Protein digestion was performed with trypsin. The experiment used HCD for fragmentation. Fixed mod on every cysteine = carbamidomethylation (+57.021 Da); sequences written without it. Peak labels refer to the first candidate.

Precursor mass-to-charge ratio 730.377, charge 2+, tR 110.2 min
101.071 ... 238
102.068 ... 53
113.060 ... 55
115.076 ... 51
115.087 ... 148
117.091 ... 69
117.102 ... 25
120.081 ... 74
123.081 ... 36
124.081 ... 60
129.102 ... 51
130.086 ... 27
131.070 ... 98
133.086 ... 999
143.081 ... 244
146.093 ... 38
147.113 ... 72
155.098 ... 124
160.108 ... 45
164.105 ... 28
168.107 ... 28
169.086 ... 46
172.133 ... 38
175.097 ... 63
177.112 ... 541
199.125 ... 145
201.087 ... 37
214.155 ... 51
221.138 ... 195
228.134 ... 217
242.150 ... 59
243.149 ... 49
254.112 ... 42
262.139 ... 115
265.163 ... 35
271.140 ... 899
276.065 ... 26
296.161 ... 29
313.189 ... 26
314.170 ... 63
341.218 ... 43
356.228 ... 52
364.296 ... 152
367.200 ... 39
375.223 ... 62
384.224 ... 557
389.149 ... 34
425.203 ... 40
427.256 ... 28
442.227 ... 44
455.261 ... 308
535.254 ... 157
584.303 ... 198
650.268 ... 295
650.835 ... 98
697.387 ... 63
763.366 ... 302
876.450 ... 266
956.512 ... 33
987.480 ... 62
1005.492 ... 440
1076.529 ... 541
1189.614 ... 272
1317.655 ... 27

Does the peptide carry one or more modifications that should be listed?
Yes. To be listed: carbamylation on the N-terminus.

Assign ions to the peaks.
147.113: y1, 262.139: y2, 375.223: y3, 535.254: y4, 763.366: y6, 876.450: y7, 1005.492: y8, 1076.529: y9, 1189.614: y10, 143.081: b1, 271.140: b2, 384.224: b3, 455.261: b4, 584.303: b5, 697.387: b6, 129.102: y1-H2O, 130.086: y1-NH3, 987.480: y8-H2O, 254.112: b2-NH3, 367.200: b3-NH3, 115.087: a1, 356.228: a3, 201.087: internal AE, 214.155: internal QL-CO, 242.150: internal QL, 276.065: internal DC, 296.161: internal LAE-H2O, 313.189: internal QLA, 314.170: internal LAE, 389.149: internal IDC, 427.256: internal LAEL, 442.227: internal QLAE, 101.071: immonium Q

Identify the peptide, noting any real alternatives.
(+43.01)-VQLAELIDCLDK
Assignment confidence: 99%